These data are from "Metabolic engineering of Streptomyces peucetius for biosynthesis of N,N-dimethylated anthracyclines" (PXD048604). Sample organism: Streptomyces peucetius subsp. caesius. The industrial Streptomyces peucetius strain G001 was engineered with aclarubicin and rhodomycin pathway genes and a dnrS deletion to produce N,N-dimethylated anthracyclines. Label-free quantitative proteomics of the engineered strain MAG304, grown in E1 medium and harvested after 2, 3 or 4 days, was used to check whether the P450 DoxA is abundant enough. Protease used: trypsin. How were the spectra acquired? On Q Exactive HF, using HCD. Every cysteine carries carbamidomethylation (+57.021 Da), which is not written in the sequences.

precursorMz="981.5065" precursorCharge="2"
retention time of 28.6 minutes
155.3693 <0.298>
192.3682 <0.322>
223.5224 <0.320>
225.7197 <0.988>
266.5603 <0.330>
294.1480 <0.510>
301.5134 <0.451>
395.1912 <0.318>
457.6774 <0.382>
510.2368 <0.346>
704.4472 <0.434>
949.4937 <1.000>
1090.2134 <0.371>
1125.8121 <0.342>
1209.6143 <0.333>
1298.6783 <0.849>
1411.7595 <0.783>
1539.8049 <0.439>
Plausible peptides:
* LRQEATEQGTAIIQEM[Oxidation]K 90%
Modifications: oxidation on M16 | Chemical formula: C81H140N24O30S | Calculated monoisotopic mass: 1960.9888 Da | Precursor error: +4.9 ppm | Share of listed intensity explained: 41% | Backbone bonds with an ion: 5 of 16 | Species: Streptomyces peucetius | Order not shown by the fragments: L1-G9, T10-I12, M16-K17
Assigned peaks: y2+ 294.1480, y8+ 949.4937, b12+ 1298.6783, b13+ 1411.7595, b14+ 1539.8049